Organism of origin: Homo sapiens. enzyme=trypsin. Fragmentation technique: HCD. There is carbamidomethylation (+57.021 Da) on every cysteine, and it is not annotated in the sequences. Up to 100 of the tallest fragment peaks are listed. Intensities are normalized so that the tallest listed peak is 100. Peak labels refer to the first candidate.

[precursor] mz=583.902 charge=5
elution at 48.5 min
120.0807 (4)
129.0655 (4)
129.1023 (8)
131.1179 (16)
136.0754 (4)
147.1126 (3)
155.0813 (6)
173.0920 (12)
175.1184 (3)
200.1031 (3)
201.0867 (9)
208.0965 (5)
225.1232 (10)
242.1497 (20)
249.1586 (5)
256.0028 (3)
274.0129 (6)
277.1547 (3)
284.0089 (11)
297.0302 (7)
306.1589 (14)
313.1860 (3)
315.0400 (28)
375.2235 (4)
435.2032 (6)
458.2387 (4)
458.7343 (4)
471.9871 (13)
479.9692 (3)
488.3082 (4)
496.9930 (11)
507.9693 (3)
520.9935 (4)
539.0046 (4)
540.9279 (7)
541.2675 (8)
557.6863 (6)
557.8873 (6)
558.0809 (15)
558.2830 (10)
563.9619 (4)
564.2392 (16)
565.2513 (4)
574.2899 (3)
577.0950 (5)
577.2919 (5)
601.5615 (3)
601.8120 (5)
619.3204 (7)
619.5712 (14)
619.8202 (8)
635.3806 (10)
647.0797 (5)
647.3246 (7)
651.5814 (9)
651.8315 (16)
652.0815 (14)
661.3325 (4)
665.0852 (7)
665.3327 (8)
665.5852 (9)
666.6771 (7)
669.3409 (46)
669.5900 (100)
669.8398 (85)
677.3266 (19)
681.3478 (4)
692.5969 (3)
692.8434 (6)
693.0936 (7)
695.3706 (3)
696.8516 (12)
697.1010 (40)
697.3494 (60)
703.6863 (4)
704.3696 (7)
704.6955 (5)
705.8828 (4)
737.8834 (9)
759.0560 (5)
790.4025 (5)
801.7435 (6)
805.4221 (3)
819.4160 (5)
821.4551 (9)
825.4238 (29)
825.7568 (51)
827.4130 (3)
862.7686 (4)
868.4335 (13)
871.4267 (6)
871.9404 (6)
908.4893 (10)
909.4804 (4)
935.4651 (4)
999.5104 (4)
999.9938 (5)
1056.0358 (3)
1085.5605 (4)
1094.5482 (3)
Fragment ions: {"175.1184": "y1", "306.1589": "y2", "435.2032": "y3", "564.2392": "y4", "677.3266": "y5", "805.4221": "y6", "540.9279": "y12^3+", "759.0560": "y17^3+", "801.7435": "y18^3+", "825.4238": "y19^3+", "868.4335": "y20^3+", "242.1497": "b2", "313.1860": "b3", "1056.0358": "b17^2+", "458.2387": "y7-H2O^2+", "458.7343": "y7-NH3^2+", "225.1232": "b2-NH3", "541.2675": "y12^3+ iso1", "825.7568": "y19^3+ iso1"}
Suggested sequence: LQAEAQQLRKEERSWEQKLEEMR (99%)
Mods: none
Molecular formula: C123H203N39O41S
Intensity explained: 21%
Bond coverage: 12 of 22
Protein match: Hsp90 co-chaperone Cdc37 (CDC37, Q16543)
Protein positions: 84-106
Organism: Homo sapiens
Neutral mass: 2914.474 Da
Order taken from the database: L1-Q2, Q7-E11, E12-Q17